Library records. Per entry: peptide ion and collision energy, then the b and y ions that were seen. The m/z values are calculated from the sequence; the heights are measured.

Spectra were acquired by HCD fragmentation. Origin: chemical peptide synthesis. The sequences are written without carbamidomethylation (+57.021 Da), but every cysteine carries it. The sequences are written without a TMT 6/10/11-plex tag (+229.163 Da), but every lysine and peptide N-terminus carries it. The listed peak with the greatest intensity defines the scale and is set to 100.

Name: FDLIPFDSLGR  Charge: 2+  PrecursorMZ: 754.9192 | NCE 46
peak 175.119 20 <y1>; peak 232.140 5 <y2>; peak 345.224 4 <y3>; peak 377.239 9 <b1>;
peak 432.257 44 <y4>; peak 492.266 100 <b2>; peak 547.283 3 <y5>; peak 605.350 39 <b3>;
peak 694.352 1 <y6>; peak 718.434 16 <b4>; peak 791.405 11 <y7>; peak 904.489 2 <y8>;
peak 1017.573 6 <y9>; peak 1132.600 1 <y10>

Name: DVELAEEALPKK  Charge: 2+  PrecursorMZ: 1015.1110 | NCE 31
peak 345.197 12 <b1>; peak 376.276 21 <y1>; peak 444.266 18 <b2>; peak 573.308 30 <b3>;
peak 672.419 9 <y8++>; peak 686.392 33 <b4>; peak 757.429 18 <b5>; peak 830.586 100 <y3>;
peak 843.016 20 <y11++>; peak 886.472 23 <b6>; peak 943.670 13 <y4>; peak 1086.552 51 <b8>;
peak 1143.750 13 <y6>; peak 1199.636 51 <b9>; peak 1272.793 17 <y7>; peak 1343.830 17 <y8>;
peak 1456.914 11 <y9>

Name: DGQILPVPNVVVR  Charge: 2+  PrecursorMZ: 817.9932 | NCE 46
peak 175.119 39 <y1>; peak 274.187 6 <y2>; peak 345.197 27 <b1>; peak 373.256 5 <y3>;
peak 402.219 24 <b2>; peak 472.324 4 <y4>; peak 530.277 100 <b3>; peak 586.367 1 <y5>;
peak 643.361 51 <b4>; peak 683.420 12 <y6>; peak 756.445 33 <b5>; peak 782.488 2 <y7>;
peak 853.498 4 <b6>; peak 879.541 14 <y8>; peak 952.567 5 <b7>; peak 992.625 5 <y9>;
peak 1105.709 2 <y10>; peak 1290.789 5 <y12>

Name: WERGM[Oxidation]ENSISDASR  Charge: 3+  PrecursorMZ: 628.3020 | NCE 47
peak 175.119 70 <y1>; peak 262.151 8 <y2>; peak 333.188 100 <y3>; peak 351.200 9 <b3++>;
peak 379.711 3 <b4++>; peak 416.250 16 <b1>; peak 448.215 8 <y4>; peak 535.247 24 <y5>;
peak 545.292 17 <b2>; peak 574.771 1 <b7++>; peak 618.287 1 <b8++>; peak 648.331 7 <y6>;
peak 718.346 1 <b10++>; peak 735.363 8 <y7>; peak 849.406 5 <y8>; peak 978.449 2 <y9>

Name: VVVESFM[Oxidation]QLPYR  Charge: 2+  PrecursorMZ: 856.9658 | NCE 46
peak 175.119 45 <y1>; peak 329.239 100 <b1>; peak 338.182 3 <y2>; peak 428.307 73 <b2>;
peak 435.235 31 <y3>; peak 527.375 40 <b3>; peak 548.319 11 <y4>; peak 656.418 40 <b4>;
peak 676.378 10 <y5>; peak 743.450 34 <b5>; peak 890.518 10 <b6>

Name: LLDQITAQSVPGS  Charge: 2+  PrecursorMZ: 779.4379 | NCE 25
peak 260.124 100 <y3>; peak 359.193 2 <y4>; peak 571.365 2 <b3>; peak 699.424 4 <b4>;
peak 812.508 13 <b5>; peak 913.556 9 <b6>; peak 984.593 10 <b7>; peak 1112.651 5 <b8>;
peak 1199.683 6 <b9>; peak 1298.752 24 <b10>